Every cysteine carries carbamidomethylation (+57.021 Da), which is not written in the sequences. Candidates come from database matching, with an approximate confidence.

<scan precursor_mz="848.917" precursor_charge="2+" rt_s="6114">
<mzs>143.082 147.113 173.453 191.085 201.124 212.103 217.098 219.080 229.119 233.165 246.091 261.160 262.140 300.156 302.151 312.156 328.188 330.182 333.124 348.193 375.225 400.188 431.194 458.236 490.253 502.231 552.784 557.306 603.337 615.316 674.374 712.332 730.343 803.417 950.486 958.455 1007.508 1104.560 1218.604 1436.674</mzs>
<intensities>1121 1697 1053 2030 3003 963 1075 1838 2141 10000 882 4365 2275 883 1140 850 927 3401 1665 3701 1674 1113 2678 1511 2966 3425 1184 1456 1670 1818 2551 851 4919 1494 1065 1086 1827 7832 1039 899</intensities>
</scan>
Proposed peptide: FISMNPGFEAIDIDK
Confidence in the match: 99%
Chemical formula: C77H117N17O24S | Bond coverage: 13 of 14 | Residues the ladder does not order: F1-I2
Assignments: y1 = 147.113 | internal SM-28 = 191.085 | internal IS = 201.124 | internal NP = 212.103 | internal SM = 219.080 | internal ID = 229.119 | a2 = 233.165 | internal MN = 246.091 | b2 = 261.160 | y2 = 262.140 | internal AID = 300.156 | internal PGF = 302.151 | b3-18 = 330.182 | internal SMN = 333.124 | b3 = 348.193 | y3 = 375.225 | internal PGFE = 431.194 | y4 = 490.253 | internal PGFEA = 502.231 | y10^2+ = 552.784 | y5 = 603.337 | internal PGFEAI = 615.316 | y6 = 674.374 | y7 = 803.417 | y8 = 950.486 | y9 = 1007.508 | y10 = 1104.560 | y11 = 1218.604 | y13 = 1436.674

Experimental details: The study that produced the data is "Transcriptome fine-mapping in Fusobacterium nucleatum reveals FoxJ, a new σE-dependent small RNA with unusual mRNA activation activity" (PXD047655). The analysed material came from Fusobacterium nucleatum subsp. nucleatum ATCC 23726. Sample conditions: strain: ATCC 23726; material: cells; genome: NZ_CP028109.1. Cleaved with trypsin. Note that the data were acquired on Orbitrap Fusion with HCD fragmentation.